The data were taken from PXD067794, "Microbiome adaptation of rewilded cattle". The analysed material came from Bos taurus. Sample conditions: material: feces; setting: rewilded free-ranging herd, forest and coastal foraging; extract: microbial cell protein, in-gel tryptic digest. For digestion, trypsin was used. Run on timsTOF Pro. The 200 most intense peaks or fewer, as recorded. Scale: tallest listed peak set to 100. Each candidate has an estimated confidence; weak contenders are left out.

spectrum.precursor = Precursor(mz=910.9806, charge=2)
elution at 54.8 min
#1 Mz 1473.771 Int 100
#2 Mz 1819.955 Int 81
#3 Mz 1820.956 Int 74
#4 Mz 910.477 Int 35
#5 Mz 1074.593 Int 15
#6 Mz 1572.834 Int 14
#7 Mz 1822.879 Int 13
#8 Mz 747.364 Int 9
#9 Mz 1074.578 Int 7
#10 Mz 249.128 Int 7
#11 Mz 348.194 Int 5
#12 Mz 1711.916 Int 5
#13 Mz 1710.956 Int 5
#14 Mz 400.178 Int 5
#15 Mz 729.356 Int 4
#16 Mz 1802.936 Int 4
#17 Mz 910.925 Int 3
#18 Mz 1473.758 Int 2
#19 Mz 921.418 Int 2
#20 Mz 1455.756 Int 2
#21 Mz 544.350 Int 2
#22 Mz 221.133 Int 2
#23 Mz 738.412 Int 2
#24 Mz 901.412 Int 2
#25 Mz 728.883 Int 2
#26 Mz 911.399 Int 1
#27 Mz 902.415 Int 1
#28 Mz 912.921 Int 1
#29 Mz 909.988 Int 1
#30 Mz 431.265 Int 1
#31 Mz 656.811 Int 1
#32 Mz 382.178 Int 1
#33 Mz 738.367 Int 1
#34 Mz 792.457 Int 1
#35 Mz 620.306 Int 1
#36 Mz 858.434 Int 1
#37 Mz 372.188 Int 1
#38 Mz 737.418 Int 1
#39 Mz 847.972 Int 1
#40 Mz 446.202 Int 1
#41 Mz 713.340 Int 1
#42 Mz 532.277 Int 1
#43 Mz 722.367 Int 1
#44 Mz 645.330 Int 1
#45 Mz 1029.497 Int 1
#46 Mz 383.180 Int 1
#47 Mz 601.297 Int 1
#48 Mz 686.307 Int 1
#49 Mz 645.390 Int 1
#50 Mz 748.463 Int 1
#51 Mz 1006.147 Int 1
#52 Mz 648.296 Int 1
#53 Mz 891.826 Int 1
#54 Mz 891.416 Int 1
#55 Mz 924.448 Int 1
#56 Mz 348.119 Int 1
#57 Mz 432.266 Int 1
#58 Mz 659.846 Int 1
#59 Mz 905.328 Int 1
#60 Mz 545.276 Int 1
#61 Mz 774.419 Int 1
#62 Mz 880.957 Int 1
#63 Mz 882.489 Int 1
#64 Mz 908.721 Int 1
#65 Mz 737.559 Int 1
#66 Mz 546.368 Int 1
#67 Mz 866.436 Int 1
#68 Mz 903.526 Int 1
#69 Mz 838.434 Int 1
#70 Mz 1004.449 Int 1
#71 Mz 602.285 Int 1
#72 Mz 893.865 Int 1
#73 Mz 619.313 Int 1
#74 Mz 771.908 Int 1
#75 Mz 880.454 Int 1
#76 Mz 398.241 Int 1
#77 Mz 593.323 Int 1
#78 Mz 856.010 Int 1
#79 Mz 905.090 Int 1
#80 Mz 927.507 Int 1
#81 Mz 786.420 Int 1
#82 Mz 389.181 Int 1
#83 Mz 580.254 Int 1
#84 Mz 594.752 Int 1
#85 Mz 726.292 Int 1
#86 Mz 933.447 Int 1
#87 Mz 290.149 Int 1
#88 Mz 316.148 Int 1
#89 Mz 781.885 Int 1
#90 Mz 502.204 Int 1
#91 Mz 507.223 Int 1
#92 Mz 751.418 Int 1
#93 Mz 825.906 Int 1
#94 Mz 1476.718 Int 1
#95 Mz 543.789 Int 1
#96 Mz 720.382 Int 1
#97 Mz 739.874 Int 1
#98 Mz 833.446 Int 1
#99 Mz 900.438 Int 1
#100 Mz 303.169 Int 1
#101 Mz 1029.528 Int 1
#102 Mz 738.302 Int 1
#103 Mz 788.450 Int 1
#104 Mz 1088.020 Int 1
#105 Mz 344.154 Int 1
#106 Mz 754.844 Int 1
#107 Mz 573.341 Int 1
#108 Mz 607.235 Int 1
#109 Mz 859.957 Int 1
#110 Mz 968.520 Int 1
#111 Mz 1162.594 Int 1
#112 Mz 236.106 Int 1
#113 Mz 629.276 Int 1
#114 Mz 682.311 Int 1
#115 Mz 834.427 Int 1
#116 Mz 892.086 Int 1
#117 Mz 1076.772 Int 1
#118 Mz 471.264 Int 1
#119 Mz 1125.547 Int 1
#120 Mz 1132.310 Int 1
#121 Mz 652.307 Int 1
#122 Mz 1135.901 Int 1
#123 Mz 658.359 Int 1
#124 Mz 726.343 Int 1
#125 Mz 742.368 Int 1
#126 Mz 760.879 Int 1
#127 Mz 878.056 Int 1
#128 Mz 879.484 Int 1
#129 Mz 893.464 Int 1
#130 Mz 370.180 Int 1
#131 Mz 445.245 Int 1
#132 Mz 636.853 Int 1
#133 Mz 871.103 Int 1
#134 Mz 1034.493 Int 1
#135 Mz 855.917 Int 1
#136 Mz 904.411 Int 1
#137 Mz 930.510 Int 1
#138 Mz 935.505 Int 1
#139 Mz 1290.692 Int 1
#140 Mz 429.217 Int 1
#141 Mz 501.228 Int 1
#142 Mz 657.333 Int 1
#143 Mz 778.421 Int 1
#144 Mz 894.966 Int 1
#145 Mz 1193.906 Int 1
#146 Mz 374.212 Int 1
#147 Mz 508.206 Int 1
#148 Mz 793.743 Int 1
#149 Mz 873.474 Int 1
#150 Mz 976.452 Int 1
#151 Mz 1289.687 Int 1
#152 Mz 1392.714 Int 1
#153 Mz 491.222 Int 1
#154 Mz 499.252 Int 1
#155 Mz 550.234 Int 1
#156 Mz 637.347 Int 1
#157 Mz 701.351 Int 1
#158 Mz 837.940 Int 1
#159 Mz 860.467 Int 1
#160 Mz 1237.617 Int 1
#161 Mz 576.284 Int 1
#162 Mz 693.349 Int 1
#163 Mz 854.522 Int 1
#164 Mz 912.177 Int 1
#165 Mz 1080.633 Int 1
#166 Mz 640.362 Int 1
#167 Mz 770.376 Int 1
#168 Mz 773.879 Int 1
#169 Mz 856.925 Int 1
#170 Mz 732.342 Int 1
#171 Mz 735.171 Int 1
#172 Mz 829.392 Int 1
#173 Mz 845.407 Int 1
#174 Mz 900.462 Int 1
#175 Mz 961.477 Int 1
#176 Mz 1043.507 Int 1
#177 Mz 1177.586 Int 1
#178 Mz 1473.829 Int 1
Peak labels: 431.265 y4, 544.350 y5, 645.390 y6, 792.457 y7, 1074.593 y10, 1289.687 y12, 1473.771 y14, 1572.834 y15, 249.128 b2, 348.194 b3, 445.245 b4, 532.277 b5, 619.313 b6, 747.364 b7, 1029.497 b10, 593.323 y11-NH3++, 1455.756 y14-H2O, 728.883 y14-NH3++, 778.421 y15-NH3++, 601.297 b6-H2O, 729.356 b7-H2O, 221.133 a2, 1820.956 parent, 398.241 LGNI internal, 432.266 y4 isotope, 1290.692 y12 isotope
Best candidate: TFVPSSQPGQFTLGNIK (90%)
PTMs: none
Elemental formula: C83H129N21O25
Monoisotopic mass: 1819.9468 Da
Error: -0.1 ppm
Explained intensity: 50%
Bond coverage: 10 of 16
Species: Bos taurus
Observed mass: 1819.947 Da